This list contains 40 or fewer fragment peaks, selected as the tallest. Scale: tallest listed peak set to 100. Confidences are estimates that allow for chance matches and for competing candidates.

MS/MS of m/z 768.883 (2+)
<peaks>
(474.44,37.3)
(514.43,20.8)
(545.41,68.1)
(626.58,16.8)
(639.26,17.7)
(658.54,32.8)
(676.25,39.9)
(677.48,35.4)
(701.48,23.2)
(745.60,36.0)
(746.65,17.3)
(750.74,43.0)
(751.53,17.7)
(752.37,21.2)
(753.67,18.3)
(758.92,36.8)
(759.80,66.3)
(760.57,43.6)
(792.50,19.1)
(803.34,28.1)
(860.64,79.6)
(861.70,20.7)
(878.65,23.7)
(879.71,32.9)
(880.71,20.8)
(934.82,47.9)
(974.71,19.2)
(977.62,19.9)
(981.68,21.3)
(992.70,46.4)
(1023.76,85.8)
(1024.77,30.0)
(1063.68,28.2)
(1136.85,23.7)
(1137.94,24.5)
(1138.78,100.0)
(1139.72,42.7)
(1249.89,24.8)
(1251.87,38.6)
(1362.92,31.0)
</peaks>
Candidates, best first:
- ADVLDYDSIADAIR | 99%
Modified residues: none
Molecular formula: C66H105N17O25
Theoretical neutral mass: 1535.7468 Da
Bonds covered: 11 of 13
Precursor neutral mass: 1535.751 Da
Order not fixed by the main ion series: A1-D2, D11-A12
Ion assignments: y4 = 474.44; b5 = 514.43; y5 = 545.41; y11^2+ = 626.58; y6 = 658.54; y12^2+ = 676.25; y7 = 745.60; y7 M+1 = 746.65; prec-18^2+ = 759.80; b7 = 792.50; y8 = 860.64; y8 M+1 = 861.70; b8 = 879.71; b8 M+1 = 880.71; b9-18 = 974.71; b9 = 992.70; y9 = 1023.76; y9 M+1 = 1024.77; b10 = 1063.68; y10 = 1138.78; y10 M+1 = 1139.72; b12 = 1249.89; y11 = 1251.87; b13 = 1362.92

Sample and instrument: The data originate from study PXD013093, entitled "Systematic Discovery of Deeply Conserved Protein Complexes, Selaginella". This one is from Selaginella moellendorffii. The sample: run type: fraction series; material: green tissue; extract: native protein extract, size exclusion chromatography; fraction: SEC fraction 12. The protein sample was treated with trypsin for digestion. Instrument: Orbitrap Fusion Lumos. MS2 resolution: low (0.5 m/z tolerance).